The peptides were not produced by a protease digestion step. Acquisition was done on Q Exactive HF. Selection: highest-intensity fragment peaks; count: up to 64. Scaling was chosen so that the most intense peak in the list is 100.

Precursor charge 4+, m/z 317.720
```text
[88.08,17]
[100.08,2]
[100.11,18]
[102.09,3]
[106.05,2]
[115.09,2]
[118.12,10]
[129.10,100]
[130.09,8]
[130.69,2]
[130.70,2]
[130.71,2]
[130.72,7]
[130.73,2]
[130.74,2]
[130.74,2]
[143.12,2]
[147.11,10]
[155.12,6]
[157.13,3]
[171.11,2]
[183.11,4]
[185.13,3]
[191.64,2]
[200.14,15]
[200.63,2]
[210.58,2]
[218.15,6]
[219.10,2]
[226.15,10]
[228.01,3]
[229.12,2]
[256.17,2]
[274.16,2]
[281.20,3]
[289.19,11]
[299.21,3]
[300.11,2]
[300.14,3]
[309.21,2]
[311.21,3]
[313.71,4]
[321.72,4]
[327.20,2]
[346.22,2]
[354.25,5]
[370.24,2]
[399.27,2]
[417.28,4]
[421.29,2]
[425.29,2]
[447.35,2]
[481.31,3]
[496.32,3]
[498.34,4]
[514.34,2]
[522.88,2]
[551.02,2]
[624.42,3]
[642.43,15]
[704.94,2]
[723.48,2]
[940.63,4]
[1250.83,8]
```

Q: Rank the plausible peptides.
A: {"KAKVAKPKKAAK": 0.99}

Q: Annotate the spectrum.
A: 129.10: y(1)-H2O+; 130.09: y(1)-NH3+; 147.11: y(1)+; 183.11: b(2)-NH3+; 200.14: b(2)+; 200.63: y(4)-NH3++; 218.15: y(2)+; 289.19: y(3)+; 299.21: AKV internal; 311.21: b(3)-NH3+; 321.72: y(6)++; 354.25: KPK internal; 370.24: AKVA internal; 399.27: y(4)-H2O+; 417.28: y(4)+; 421.29: y(8)++; 425.29: AKPK internal; 481.31: b(5)-NH3+; 496.32: PKKAA internal; 498.34: b(5)+; 642.43: y(6)+; 723.48: b(7)+; 940.63: y(9)+